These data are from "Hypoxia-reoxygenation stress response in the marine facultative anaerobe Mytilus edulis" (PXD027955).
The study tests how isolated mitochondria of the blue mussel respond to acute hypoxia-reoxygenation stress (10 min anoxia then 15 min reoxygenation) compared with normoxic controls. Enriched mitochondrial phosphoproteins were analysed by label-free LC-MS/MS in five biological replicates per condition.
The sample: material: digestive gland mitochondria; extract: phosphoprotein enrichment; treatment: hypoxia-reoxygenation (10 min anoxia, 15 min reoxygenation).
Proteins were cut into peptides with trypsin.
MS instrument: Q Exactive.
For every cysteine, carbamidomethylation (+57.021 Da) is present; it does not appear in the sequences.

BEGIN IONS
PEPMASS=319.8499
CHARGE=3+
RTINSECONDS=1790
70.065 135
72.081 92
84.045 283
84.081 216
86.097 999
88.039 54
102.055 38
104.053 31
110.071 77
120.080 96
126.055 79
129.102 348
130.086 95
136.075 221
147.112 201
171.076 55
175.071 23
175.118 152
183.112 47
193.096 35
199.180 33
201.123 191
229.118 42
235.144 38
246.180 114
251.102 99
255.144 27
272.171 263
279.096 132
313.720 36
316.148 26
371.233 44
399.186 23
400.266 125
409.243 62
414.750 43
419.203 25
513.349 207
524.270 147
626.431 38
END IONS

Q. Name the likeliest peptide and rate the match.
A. ESDILKPR
P(correct): 99%

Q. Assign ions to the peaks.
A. 86.097 imm(L/I) | 84.045 imm(E-H2O) | 272.171 y2 | 84.081 imm(K-NH3) | 513.349 y4 | 201.123 int(DI-CO) | 175.118 y1 | 70.065 imm(P) | 400.266 y3 | 88.039 imm(D) | 371.233 y6++ | 414.750 y7++ | 229.118 int(DI) | 626.431 y5 | 102.055 a1 | 313.720 y5++ | 255.144 y2-NH3 | 316.148 int(SDI)

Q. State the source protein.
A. non-specific serine/threonine protein kinase (MEDL_43254, A0A8S3TAA1), residues 748 to 755.

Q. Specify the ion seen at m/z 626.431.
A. At m/z 626.431 the ion is y5, which denotes the last 5 residues (ILKPR), charge 1+.